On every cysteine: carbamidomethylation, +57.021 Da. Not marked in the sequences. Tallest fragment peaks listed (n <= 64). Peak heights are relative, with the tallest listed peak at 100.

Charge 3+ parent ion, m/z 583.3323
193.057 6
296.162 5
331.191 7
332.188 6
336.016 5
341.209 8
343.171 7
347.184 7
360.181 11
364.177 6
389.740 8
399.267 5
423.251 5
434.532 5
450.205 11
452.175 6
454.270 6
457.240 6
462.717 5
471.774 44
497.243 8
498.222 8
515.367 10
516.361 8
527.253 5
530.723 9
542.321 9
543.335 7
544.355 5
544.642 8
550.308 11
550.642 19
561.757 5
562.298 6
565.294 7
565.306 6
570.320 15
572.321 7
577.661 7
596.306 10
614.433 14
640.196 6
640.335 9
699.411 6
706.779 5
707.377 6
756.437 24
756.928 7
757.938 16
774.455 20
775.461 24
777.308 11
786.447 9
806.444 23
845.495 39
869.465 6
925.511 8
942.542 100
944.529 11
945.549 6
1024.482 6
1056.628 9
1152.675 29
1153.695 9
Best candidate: VHSSGKPIPACVVLKR (prob. 99%)
Modified residues: only the fixed ones
Molecular formula: C77H134N24O20S
Theoretical neutral mass: 1746.9927 Da
Precursor error: -10.1 ppm
Intensity explained: 53%
Measured neutral mass: 1746.975 Da
Order not fixed by the main ion series: S3-K6, V13-R16
Peak identities:
m/z 515.367: y4
m/z 614.433: y5
m/z 774.455: y6
m/z 845.495: y7
m/z 423.251: y7(2+)
m/z 942.542: y8
m/z 471.774: y8(2+)
m/z 1152.675: y10
m/z 756.437: y14(2+)
m/z 550.308: y15(3+)
m/z 596.306: b6
m/z 347.184: b7(2+)
m/z 806.444: b8
m/z 399.267: y3-NH3
m/z 925.511: y8-NH3
m/z 450.205: b5-H2O
m/z 577.661: p-NH3(3+)
m/z 360.181: int SSGK
m/z 550.642: y15(3+) iso1

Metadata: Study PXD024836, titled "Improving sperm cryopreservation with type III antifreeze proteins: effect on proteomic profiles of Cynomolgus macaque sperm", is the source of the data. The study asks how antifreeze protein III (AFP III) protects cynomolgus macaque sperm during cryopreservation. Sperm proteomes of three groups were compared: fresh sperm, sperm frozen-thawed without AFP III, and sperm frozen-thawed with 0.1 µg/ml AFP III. The sample: organism: Macaca fascicularis; material: sperm. Cleavage enzyme: trypsin. Mass spectrometer: timsTOF Pro.